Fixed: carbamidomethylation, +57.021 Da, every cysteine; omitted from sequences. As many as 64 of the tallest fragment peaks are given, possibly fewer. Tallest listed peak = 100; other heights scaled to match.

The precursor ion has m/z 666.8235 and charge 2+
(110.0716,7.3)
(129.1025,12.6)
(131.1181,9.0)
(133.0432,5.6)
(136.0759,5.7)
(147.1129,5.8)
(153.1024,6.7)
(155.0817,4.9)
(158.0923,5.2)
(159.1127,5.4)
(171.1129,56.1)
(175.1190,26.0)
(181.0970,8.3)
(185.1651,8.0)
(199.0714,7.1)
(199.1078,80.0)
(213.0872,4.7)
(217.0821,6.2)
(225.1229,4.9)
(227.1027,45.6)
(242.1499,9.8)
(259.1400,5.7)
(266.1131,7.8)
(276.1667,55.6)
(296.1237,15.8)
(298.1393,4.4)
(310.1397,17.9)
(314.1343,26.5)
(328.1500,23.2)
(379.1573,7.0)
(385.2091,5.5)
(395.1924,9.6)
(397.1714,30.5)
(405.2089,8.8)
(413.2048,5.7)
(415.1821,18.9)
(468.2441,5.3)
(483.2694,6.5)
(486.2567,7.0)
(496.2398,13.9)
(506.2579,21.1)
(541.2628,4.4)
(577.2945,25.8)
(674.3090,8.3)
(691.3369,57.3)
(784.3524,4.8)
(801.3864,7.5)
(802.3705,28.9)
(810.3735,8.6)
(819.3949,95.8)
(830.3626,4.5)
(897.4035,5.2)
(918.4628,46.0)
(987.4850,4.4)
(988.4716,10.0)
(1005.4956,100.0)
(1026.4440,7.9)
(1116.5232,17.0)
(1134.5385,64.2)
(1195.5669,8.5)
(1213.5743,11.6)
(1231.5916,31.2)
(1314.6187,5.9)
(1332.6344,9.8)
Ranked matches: {"TPESVQNATETR": "99%"}
Formula: C53H89N17O23
Calculated mass: 1331.6317 Da
Intensity explained: 84%
Bond coverage: 11 of 11
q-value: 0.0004
Observed mass: 1331.632 Da
Residues whose order the peaks leave open: none
Explained peaks:
| m/z | ion |
|---|---|
| 158.0923 | y1-NH3 |
| 171.1129 | a2 |
| 175.1190 | y1 |
| 181.0970 | b2-H2O |
| 199.0714 | internal ES-H2O |
| 199.1078 | b2 |
| 217.0821 | internal ES |
| 227.1027 | internal PE |
| 259.1400 | y2-NH3 |
| 276.1667 | y2 |
| 296.1237 | internal PES-H2O |
| 310.1397 | b3-H2O |
| 314.1343 | internal PES |
| 328.1500 | b3 |
| 397.1714 | b4-H2O |
| 405.2089 | y3 |
| 413.2048 | internal PESV |
| 415.1821 | b4 |
| 496.2398 | b5-H2O |
| 506.2579 | y4 |
| 541.2628 | internal PESVQ |
| 577.2945 | y5 |
| 674.3090 | y6-NH3 |
| 691.3369 | y6 |
| 801.3864 | y7-H2O |
| 802.3705 | y7-NH3 |
| 819.3949 | y7 |
| 918.4628 | y8 |
| 987.4850 | y9-H2O |
| 988.4716 | y9-NH3 |
| 1005.4956 | y9 |
| 1116.5232 | y10-H2O |
| 1134.5385 | y10 |
| 1213.5743 | y11-H2O |
| 1231.5916 | y11 |
| 1332.6344 | precursor |

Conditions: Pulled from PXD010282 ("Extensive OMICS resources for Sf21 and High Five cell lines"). The study's record names Spodoptera frugiperda and Trichoplusia ni. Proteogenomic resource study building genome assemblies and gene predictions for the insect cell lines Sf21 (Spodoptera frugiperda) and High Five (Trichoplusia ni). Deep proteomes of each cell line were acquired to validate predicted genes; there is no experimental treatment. The sample: strain: Sf21; material: cells; extract: tryptic peptides, high pH reversed-phase prefractionated; method: MaxQuant Andromeda peak list, HCD FTMS. Proteolysis was carried out with trypsin. Fragment peaks have been charge-reduced to 1+ wherever their charge could be determined.